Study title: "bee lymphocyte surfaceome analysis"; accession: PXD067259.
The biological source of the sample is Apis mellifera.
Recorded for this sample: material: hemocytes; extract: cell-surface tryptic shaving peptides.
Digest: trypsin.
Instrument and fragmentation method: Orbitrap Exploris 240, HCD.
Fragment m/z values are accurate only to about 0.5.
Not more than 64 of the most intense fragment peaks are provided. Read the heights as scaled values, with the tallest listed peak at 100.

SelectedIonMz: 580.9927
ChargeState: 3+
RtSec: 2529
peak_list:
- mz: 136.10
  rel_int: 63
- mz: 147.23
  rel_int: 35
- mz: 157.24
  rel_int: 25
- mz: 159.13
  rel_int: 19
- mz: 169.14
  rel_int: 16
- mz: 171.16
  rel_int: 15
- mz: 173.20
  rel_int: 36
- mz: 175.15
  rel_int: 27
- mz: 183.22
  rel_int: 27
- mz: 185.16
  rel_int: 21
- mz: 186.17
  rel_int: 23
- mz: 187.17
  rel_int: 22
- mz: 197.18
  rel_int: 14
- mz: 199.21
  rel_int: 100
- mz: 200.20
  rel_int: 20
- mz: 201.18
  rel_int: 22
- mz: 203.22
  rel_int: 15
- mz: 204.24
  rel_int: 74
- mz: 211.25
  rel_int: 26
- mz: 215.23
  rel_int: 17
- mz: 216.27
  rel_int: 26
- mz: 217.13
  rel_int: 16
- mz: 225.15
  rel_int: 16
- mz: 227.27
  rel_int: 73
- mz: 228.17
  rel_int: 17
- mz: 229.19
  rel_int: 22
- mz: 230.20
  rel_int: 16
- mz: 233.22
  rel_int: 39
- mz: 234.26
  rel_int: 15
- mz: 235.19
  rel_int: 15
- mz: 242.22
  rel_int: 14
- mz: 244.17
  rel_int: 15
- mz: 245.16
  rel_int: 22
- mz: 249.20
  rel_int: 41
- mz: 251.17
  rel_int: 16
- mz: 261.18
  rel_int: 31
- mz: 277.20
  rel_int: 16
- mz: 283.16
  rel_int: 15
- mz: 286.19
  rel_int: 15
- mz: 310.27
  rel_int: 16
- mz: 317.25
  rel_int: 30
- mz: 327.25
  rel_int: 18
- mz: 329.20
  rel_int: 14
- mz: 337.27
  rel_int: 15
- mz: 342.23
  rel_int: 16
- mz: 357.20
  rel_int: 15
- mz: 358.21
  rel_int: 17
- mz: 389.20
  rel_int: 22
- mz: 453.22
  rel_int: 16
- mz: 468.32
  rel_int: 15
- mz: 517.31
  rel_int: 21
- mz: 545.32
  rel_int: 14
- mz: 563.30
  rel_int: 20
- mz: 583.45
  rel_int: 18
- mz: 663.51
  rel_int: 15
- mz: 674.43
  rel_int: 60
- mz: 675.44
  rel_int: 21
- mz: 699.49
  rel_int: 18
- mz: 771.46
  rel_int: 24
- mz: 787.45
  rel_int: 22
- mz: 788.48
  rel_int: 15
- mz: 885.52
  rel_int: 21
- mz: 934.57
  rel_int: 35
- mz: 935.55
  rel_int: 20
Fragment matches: y1+ +K at 147.23 | y2+ +G at 204.24 | y7+ at 771.46 | b2+ +SK at 216.27 | b3++ +E at 173.20 | b11++ at 663.51 | y2-H2O+ at 186.17 | b2-NH3+ at 199.21 | b3-H2O+ at 327.25 | y3+ or a3+ at 317.25
Ranked matches:
- SKEDILFHLQNVIGK - confident, 98%
Elemental formula: C79H129N21O23 | Mass error: -0.4 ppm | Bond coverage: 6 of 14 | Precursor neutral mass: 1739.956 Da